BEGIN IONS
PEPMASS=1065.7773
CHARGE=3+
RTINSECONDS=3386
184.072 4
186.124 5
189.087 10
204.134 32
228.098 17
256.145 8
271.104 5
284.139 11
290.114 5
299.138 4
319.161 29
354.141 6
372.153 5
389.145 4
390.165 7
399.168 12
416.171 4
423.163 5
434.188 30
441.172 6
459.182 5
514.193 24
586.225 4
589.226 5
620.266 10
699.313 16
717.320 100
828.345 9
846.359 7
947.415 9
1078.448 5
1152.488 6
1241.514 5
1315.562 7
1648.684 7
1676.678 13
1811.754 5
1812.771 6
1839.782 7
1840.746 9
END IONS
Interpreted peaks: [(186.124, "y2-H2O"), (189.087, "b2"), (204.134, "y2"), (228.098, "b3-H2O"), (256.145, "int. PW-CO"), (284.139, "int. PW"), (319.161, "y3"), (372.153, "b5-H2O"), (390.165, "b5"), (399.168, "int. PWD"), (434.188, "y4"), (459.182, "b6-H2O"), (514.193, "int. PWDD"), (620.266, "y5"), (699.313, "y6-H2O"), (717.320, "y6"), (828.345, "y7-H2O"), (846.359, "y7"), (947.415, "y8"), (1078.448, "y9"), (1241.514, "y10")]
Leading candidate: STGSGSYYGC(cam)FQNRPYEYMTEPWDDGK
ID confidence: high, 90%
Mods: carbamidomethylation on C10; Formula: C140H191N35O48S2; Theoretical neutral mass: 3194.3022 Da; Cleavages seen: 11 of 26; Protein: Uncharacterized protein (LMXM_08_29_2560, E9ALG8); Stretches of unproven order: S1-T2, G3-G5, S6-E17, G26-K27

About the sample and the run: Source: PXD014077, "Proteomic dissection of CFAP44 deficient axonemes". Species: Leishmania mexicana MHOM/GT/2001/U1103. The sample: strain: MHOM/GT/2001/U1103 Cas9 T7; material: flagellar skeletons (axonemes) of promastigotes; genotype: parental (Cas9 T7); extract: detergent- and salt-insoluble flagellar skeleton fraction. Proteins were proteolysed with trypsin. Instrument: Q Exactive; fragmentation: HCD.